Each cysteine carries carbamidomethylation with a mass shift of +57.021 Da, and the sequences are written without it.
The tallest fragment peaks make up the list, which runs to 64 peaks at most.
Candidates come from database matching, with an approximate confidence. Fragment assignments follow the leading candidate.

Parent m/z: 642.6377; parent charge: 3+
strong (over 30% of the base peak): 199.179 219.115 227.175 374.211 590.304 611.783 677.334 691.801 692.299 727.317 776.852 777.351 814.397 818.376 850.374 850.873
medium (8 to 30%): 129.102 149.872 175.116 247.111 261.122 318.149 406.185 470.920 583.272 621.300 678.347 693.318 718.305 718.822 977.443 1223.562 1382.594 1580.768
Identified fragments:
* 175.116 = y1
* 406.185 = y3
* 590.304 = y5
* 677.334 = y6
* 814.397 = y7
* 977.443 = y8
* 583.272 = y10++
* 611.783 = y11++
* 1382.594 = y12
* 691.801 = y12++
* 727.317 = y13++
* 776.852 = y14++
* 850.374 = y15++
* 227.175 = b2
* 374.211 = b3
* 718.305 = y13-H2O++
* 199.179 = a2
* 219.115 = M(ox)V-CO internal
* 247.111 = M(ox)V internal
* 318.149 = M(ox)VA internal
* 692.299 = y12++ iso1
* 777.351 = y14++ iso1
* 850.873 = y15++ iso1
Peptide: LIM(ox)VACGTSYHSAIACR
Probability correct: 0.99
Calculated monoisotopic mass: 1924.8958 Da | Precursor mass error: -2.3 ppm | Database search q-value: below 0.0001 | Precursor neutral mass: 1924.891 Da

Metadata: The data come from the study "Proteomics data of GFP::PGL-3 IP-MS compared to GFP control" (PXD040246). The sample was prepared from Caenorhabditis elegans. Sample details: material: embryos; treatment: heat stress (26 °C); extract: GFP-Trap immunoprecipitation. Peptides were generated by digestion with trypsin. Fragmentation: HCD; instrument: Orbitrap Exploris 480.